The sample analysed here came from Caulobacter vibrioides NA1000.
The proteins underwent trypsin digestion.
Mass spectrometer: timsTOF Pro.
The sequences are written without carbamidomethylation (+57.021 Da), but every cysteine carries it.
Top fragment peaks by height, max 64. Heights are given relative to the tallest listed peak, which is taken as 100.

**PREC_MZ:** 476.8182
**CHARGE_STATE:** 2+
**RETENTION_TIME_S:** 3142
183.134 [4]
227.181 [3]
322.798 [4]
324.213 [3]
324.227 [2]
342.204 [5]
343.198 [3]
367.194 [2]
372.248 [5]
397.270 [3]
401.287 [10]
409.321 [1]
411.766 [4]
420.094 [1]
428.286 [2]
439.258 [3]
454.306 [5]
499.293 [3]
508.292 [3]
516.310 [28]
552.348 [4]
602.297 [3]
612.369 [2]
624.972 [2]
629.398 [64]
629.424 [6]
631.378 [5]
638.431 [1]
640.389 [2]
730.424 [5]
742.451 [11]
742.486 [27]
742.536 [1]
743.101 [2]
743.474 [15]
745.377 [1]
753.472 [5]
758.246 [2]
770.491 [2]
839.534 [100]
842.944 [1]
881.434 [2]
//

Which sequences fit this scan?
LPLLDLIR
Confidence: high, 90%

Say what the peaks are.
- y(3), 401.29
- y(4), 516.31
- y(5), 629.40
- y(6), 742.49
- y(7), 839.53
- b(3), 324.23
- b(5), 552.35
- y(4)-17, 499.29
- y(5)-17, 612.37
- LLD internal, 342.20
- PLLD internal, 439.26

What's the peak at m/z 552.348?
For m/z 552.348, the assignment is b(5): the first 5 residues (LPLLD), charge 1+.